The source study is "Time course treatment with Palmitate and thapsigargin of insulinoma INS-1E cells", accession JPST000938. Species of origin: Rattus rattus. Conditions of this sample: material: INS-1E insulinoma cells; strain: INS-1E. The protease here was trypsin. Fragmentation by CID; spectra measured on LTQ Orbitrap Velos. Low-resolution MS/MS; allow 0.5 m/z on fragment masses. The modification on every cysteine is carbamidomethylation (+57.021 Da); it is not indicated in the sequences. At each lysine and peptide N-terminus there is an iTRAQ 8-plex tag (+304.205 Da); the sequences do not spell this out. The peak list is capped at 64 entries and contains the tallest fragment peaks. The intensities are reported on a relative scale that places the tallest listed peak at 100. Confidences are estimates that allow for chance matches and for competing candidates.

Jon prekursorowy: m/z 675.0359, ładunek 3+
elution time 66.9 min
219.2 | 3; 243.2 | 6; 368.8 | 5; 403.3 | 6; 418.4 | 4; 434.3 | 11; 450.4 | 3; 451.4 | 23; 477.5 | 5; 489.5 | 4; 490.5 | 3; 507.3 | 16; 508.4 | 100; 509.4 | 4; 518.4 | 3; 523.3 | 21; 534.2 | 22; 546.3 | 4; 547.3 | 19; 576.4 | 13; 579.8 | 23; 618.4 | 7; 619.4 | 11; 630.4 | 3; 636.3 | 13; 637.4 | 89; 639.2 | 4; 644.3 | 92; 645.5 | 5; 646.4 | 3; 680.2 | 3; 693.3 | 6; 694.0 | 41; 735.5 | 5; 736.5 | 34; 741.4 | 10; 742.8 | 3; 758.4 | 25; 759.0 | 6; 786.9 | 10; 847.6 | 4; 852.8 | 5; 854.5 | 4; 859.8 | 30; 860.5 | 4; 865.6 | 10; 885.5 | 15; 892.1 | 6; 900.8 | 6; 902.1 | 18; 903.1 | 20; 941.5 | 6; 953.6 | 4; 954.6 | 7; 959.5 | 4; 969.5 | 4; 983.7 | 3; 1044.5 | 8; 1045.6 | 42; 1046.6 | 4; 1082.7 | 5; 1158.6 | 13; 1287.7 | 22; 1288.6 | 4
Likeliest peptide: EIAD(-h2o)GLCLEVEGK [85%] / something unlisted [15%]
Calculated monoisotopic mass: 2022.0917 Da; Matched intensity: 67%; Bonds covered: 9 of 12; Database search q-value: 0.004; Residues whose order the peaks leave open: E1-I2, D4-L6
Fragment assignments:
m/z 368.8: y4++
m/z 451.4: y1
m/z 508.4: y2
m/z 509.4: y2 13C
m/z 523.3: b7++
m/z 547.3: b2
m/z 579.8: b8++
m/z 618.4: b3
m/z 619.4: y3-H2O
m/z 637.4: y3
m/z 644.3: b9++
m/z 694.0: b10++
m/z 736.5: y4
m/z 758.4: b11++
m/z 786.9: b12++
m/z 847.6: y5-H2O
m/z 865.6: y5
m/z 885.5: b6
m/z 1045.6: b7
m/z 1046.6: b7 13C
m/z 1158.6: b8
m/z 1287.7: b9
m/z 1288.6: b9 13C